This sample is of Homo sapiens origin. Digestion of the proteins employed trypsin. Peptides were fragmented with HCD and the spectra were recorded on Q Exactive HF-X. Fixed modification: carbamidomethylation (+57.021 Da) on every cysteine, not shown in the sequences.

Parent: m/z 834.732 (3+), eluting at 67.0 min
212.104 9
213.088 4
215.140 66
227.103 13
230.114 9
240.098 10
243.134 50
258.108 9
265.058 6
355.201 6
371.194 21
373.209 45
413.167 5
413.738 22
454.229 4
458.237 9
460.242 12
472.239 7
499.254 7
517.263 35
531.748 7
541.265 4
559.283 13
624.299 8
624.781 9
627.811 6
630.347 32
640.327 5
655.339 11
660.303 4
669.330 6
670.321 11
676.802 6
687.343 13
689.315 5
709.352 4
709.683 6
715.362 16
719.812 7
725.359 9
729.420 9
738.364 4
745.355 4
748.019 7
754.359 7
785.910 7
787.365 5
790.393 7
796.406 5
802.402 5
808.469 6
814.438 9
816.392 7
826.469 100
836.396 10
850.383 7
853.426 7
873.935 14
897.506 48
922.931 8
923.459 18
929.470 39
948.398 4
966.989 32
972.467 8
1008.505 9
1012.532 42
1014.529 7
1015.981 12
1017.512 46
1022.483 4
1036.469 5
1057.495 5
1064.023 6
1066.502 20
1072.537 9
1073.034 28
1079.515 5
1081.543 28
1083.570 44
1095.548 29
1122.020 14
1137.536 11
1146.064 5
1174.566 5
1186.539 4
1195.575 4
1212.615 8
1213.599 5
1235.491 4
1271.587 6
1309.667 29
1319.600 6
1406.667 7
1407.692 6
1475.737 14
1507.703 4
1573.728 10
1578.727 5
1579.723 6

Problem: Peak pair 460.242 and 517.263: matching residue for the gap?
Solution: Subtraction gives 57.021, which matches the residue mass of glycine (G) (57.021).

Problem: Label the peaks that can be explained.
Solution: int QT-H2O = 212.104, int DP = 213.088, a2 = 215.140, int PE = 227.103, int QT = 230.114, int EQ-H2O = 240.098, b2 = 243.134, int EQ = 258.108, int PS(ph) = 265.058, y3-H2O = 355.201, b3 = 371.194, y3 = 373.209, int PEAD = 413.167, y8^2 = 413.738, b4-H2O = 454.229, int SVRD = 458.237, y4 = 460.242, b4 = 472.239, y5-H2O = 499.254, y5 = 517.263, b5-H2O = 541.265, y6 = 630.347, b6-H2O = 640.327, y13^2 = 655.339, y7 = 729.420, b14-H3PO4^2 = 754.359, y15^2 = 787.365, b7 = 814.438, y8 = 826.469, y17-H3PO4^2 = 873.935, y9 = 897.506, y17^2 = 922.931, b8 = 929.470, y19-H3PO4^2 = 966.989, y18^2 = 972.467, b9-H2O = 1008.505, y10 = 1012.532, y19^2 = 1015.981, y20-H3PO4^2 = 1017.512, y20-H2O^2 = 1057.495, y20^2 = 1066.502, y21-H3PO4^2 = 1081.543, y11 = 1083.570, b10-H3PO4 = 1095.548, y21-NH3^2 = 1122.020, y22-H3PO4^2 = 1146.064, y22-NH3^2 = 1186.539, y12-NH3 = 1195.575, y12 = 1212.615, y13 = 1309.667, y15-H3PO4 = 1475.737, b14-H3PO4 = 1507.703, y15 = 1573.728, b15-H3PO4 = 1578.727, b15-H3PO4 13C = 1579.723

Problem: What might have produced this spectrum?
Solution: LEQTSVRDPS(ph)PEADAPVLGSPEK - 99%